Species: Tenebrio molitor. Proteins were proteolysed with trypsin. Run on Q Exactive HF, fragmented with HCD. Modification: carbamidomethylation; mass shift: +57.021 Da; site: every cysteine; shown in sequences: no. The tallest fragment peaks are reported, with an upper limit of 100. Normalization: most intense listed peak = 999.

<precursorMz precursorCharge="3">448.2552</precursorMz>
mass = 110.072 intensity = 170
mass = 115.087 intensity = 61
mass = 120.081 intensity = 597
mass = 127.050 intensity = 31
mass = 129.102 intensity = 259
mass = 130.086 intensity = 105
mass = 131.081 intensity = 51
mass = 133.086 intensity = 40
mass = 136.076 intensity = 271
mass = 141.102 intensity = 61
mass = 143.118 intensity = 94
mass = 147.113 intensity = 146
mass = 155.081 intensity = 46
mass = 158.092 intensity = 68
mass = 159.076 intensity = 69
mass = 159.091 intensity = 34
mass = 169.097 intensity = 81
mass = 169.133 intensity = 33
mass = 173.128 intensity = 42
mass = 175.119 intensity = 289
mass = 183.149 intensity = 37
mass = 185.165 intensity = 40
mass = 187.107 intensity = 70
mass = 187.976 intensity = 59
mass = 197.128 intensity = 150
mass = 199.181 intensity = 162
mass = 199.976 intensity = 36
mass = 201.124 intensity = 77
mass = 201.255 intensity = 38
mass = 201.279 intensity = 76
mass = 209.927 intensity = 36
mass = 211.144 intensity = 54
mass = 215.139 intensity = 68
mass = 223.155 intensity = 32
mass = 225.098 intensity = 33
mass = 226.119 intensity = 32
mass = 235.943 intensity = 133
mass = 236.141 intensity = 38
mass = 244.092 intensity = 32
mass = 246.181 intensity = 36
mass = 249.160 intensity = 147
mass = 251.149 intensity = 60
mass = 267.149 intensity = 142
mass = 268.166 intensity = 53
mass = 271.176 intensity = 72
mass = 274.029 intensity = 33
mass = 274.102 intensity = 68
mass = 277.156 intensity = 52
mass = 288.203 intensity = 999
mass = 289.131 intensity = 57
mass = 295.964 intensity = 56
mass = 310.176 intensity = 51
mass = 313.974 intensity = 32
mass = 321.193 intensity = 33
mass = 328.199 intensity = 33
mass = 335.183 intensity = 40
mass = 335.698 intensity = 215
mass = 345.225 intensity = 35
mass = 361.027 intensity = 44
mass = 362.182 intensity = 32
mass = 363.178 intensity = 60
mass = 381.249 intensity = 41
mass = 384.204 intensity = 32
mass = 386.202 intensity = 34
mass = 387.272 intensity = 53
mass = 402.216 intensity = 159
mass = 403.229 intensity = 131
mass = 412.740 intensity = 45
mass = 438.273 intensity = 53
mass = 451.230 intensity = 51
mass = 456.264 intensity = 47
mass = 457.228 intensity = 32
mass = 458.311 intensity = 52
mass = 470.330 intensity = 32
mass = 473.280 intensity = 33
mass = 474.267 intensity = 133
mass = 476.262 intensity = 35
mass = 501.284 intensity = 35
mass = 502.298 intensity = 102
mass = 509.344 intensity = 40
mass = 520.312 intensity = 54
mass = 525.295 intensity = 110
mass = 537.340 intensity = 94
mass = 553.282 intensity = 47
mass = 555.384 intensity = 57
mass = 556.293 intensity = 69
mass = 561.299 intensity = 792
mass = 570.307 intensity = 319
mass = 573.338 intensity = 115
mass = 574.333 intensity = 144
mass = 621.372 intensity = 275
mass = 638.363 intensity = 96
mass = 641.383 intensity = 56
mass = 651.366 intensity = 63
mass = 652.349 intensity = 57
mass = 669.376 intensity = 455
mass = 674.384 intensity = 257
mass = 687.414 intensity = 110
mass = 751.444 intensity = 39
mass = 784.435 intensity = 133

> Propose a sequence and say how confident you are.
CKLPAVISADLR, 99%

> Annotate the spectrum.
158.092 [y1-NH3] | 175.119 [y1] | 268.166 [internal-PAV] | 271.176 [y2-NH3] | 274.102 [internal-SAD] | 288.203 [y2] | 289.131 [b2] | 381.249 [internal-LPAV] | 384.204 [b3-H2O] | 386.202 [y3-NH3] | 402.216 [b3] | 403.229 [y3] | 474.267 [y4] | 553.282 [b5-NH3] | 561.299 [y5] | 570.307 [b5] | 641.383 [a6] | 651.366 [b6-H2O] | 652.349 [b6-NH3] | 669.376 [b6] | 674.384 [y6]

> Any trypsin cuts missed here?
1 missed: after K2.

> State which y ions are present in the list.
y1, y2, y3, y4, y5 and y6.